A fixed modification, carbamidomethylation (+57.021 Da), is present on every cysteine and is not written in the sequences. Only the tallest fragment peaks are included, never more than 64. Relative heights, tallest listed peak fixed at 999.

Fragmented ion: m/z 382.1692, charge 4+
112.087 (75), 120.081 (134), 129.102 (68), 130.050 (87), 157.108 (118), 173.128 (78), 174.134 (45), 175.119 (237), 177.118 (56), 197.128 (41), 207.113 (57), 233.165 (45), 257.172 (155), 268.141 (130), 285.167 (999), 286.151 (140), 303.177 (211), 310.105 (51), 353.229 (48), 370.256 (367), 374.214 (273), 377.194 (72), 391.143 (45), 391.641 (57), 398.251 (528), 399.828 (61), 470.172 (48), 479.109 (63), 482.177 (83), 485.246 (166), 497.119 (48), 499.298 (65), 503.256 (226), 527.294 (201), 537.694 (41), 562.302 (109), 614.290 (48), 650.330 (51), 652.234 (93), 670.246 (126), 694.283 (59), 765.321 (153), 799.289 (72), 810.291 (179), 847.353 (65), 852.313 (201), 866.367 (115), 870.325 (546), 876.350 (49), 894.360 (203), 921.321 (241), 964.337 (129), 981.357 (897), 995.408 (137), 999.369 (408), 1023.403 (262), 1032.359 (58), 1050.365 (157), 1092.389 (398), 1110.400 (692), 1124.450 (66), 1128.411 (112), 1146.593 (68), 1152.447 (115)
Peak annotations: 112.087 Imm-R-NH3, 157.108 y1-H2O, 175.119 y1, 257.172 a2, 268.141 b2-NH3, 285.167 b2, 286.151 y2-NH3, 303.177 y2, 370.256 a3, 374.214 y3, 391.143 y6-H2O++, 398.251 b3, 485.246 y4-H2O, 497.119 int. EEAE[Cation:Ca], 499.298 a4, 503.256 y4, 527.294 b4, 614.290 y5-H2O, 799.289 y6, 852.313 y7-H2O, 866.367 a7, 870.325 y7, 876.350 b7-H2O, 894.360 b7, 981.357 y8-H2O, 995.408 a8, 999.369 y8, 1023.403 b8, 1110.400 y9-H2O, 1124.450 a9, 1128.411 y9, 1152.447 b9
Proposed sequence: RQLEEAEEEAQR plus a calcium ion in place of two protons (+37.947 Da), site not determined, good
Protein: Myosin-9 (MYH9, P35579)
Measured neutral mass: 1524.648 Da

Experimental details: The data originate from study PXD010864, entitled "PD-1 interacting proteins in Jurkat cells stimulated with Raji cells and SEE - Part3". The material is from Homo sapiens. Sample conditions: strain: Jurkat T cells with Raji B cells; material: cell lysate; extract: Strep-Tactin affinity purification of PD-1 complexes. Proteolysis was carried out with trypsin. Instrument: Orbitrap Fusion Lumos. These are deconvoluted peaks, so an ion of higher charge, the precursor included, can appear at its 1+ m/z.